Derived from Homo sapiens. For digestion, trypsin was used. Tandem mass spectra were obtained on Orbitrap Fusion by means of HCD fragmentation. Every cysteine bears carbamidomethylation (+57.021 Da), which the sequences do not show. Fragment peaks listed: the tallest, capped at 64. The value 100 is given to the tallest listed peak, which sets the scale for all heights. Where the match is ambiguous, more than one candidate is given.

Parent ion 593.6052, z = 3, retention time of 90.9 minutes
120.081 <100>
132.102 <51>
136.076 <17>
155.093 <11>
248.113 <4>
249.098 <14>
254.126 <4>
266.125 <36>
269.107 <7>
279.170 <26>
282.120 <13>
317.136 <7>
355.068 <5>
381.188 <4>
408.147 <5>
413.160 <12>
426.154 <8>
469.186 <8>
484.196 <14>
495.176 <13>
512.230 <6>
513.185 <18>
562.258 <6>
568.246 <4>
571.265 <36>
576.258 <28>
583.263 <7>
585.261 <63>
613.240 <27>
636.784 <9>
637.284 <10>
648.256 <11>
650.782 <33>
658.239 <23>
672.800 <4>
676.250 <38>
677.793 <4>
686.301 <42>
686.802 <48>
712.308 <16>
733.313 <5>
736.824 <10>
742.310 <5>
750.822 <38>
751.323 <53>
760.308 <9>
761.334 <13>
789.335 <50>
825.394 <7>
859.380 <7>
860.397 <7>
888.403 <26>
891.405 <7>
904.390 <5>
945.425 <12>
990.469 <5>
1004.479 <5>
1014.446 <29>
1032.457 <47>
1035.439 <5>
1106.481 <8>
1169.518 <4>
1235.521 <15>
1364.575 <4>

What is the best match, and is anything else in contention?
1. HQCSYLVGSHMAEFL 99%

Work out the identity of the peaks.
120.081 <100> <imm(F)>
132.102 <51> <y1>
136.076 <17> <imm(Y)>
155.093 <11> <?>
248.113 <4> <b2-H2O>
249.098 <14> <b2-NH3>
254.126 <4> <?>
266.125 <36> <b2>
269.107 <7> <int(HM)>
279.170 <26> <y2>
282.120 <13> <int(GSH)>
317.136 <7> <?>
355.068 <5> <?>
381.188 <4> <int(VGSH)>
408.147 <5> <b3-H2O>
413.160 <12> <int(GSHM)>
426.154 <8> <b3>
469.186 <8> <int(HMAE)>
484.196 <14> <?>
495.176 <13> <b4-H2O>
512.230 <6> <?>
513.185 <18> <b4>
562.258 <6> <?>
568.246 <4> <?>
571.265 <36> <?>
576.258 <28> <b10-H2O++>
583.263 <7> <?>
585.261 <63> <b10++>
613.240 <27> <?>
636.784 <9> <?>
637.284 <10> <?>
648.256 <11> <a5>
650.782 <33> <b11++>
658.239 <23> <b5-H2O>
672.800 <4> <?>
676.250 <38> <b5>
677.793 <4> <b12-NH3++>
686.301 <42> <b12++>
686.802 <48> <b12++ M+1>
712.308 <16> <?>
733.313 <5> <?>
736.824 <10> <?>
742.310 <5> <b13-NH3++>
750.822 <38> <b13++>
751.323 <53> <b13++ M+1>
760.308 <9> <?>
761.334 <13> <a6>
789.335 <50> <b6>
825.394 <7> <?>
859.380 <7> <?>
860.397 <7> <?>
888.403 <26> <b7>
891.405 <7> <y8>
904.390 <5> <?>
945.425 <12> <b8>
990.469 <5> <y9>
1004.479 <5> <?>
1014.446 <29> <b9-H2O>
1032.457 <47> <b9>
1035.439 <5> <?>
1106.481 <8> <?>
1169.518 <4> <b10>
1235.521 <15> <?>
1364.575 <4> <?>

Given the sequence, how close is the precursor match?
m/z (calc) = 593.6045; error = +1.2 ppm.

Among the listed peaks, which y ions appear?
y1, y2, y8 and y9.

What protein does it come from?
Sestrin-2 (SESN2, P58004), residues 123 to 137.

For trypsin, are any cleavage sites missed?
No missed sites.